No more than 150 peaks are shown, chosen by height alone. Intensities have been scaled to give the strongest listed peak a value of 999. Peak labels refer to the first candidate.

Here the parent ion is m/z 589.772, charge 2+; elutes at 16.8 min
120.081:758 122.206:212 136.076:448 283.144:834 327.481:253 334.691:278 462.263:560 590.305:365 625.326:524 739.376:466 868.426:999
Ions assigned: 120.08 is Imm-F, 136.08 is Imm-Y, 283.14 is a(2), 462.26 is y(4), 625.33 is y(5), 739.38 is y(6), 868.43 is y(7)
Ranking:
#1 FYENYVSTR | highly likely, 90%
Molecular formula: C54H75N13O17 | Matched intensity: 81% | Cleavages seen: 4 of 8 | Protein: Trimethylamine methyltransferase (CPZ25_013745, A0A4P9C9T2) | Position in protein: 7-15 | Organism: Eubacterium maltosivorans | Neutral mass: 1177.529 Da | Residues whose order the peaks leave open: F1-Y2, V6-R9

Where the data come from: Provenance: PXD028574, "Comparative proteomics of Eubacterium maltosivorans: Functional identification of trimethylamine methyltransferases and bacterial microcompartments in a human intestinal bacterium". Species sampled: Eubacterium maltosivorans. Sample details: material: cells; medium: basal medium with 2.5 g/L peptone and 2.5 g/L yeast extract; treatment: betaine; dose: 20 mM; time: late exponential phase. Cleaved with trypsin. Acquired on Orbitrap Exploris 480 with HCD.